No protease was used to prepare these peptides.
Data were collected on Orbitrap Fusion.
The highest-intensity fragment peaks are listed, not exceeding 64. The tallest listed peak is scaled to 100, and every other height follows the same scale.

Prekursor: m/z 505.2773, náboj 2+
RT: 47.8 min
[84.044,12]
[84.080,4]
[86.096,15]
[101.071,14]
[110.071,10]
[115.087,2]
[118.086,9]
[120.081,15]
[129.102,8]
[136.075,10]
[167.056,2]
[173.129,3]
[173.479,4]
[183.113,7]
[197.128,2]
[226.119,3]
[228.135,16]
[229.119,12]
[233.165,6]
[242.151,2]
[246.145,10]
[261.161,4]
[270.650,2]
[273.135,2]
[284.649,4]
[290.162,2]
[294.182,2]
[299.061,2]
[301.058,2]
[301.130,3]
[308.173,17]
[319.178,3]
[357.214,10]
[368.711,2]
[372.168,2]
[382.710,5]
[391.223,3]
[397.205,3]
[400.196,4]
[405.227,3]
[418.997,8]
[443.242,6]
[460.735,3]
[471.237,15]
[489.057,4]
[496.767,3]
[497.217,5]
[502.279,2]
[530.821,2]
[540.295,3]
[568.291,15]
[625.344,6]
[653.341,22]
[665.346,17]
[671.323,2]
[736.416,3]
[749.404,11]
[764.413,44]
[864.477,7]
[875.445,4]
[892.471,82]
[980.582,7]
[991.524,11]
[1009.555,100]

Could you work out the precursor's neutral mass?
The m/z less the proton mass (1.00728), all multiplied by 2, is 1008.540 Da.

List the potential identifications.
VAHYPPVQV
How sure: confident

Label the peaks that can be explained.
84.044	Imm-Q-NH3
101.071	Imm-Q
110.071	Imm-H
118.086	y(1)
136.075	Imm-Y
197.128	int PV
228.135	y(2)-H2O
229.119	y(2)-NH3
246.145	y(2)
273.135	int HY-CO
284.649	b(5) 2+
290.162	b(3)-H2O
294.182	int PPV
301.130	int HY
308.173	b(3)
372.168	int AHY
382.710	b(7) 2+
443.242	a(4)
471.237	b(4)
496.767	parent-NH3 2+
540.295	a(5)
568.291	b(5)
665.346	b(6)
736.416	a(7)
764.413	b(7)
864.477	a(8)
875.445	b(8)-NH3
892.471	b(8)
1009.555	parent